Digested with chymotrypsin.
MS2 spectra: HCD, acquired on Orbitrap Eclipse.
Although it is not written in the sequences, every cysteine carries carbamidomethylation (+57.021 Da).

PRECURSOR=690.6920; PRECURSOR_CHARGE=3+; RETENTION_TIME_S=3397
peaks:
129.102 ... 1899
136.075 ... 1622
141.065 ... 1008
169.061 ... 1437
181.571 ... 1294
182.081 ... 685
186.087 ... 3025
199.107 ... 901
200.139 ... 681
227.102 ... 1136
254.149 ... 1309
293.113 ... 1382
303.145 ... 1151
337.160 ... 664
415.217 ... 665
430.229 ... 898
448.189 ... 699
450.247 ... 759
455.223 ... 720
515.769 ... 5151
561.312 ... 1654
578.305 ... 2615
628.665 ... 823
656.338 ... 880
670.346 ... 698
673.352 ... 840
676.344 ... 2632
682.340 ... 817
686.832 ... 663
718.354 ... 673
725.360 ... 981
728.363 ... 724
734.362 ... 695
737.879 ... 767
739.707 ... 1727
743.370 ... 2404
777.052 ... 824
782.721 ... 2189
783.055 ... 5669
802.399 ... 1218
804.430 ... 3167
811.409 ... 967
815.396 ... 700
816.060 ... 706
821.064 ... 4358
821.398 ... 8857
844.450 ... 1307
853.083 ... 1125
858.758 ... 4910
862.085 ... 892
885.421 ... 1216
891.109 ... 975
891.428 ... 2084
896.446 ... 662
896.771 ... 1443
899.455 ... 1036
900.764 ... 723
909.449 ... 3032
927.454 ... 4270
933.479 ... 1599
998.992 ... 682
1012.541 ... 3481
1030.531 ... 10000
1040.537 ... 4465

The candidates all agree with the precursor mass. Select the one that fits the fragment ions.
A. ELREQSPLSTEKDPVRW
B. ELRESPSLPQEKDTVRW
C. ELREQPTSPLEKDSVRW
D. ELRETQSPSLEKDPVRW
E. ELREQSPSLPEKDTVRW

E
b and y ions that find a matching peak: 6 for A, 4 for B, 2 for C, 1 for D and 10 for E.

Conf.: secure
Annotated peaks: y8 = 1030.531, y8^2 = 515.769, b9 = 1040.537, b8 = 927.454, a9 = 1012.541, y6 = 804.430, b8-18 = 909.449, y5 = 676.344, b6 = 743.370, y4 = 561.312, y7 = 933.479, a8 = 899.455, b6-18 = 725.360, b5 = 656.338, b8-18^2 = 455.223, int PEKDTV = 670.346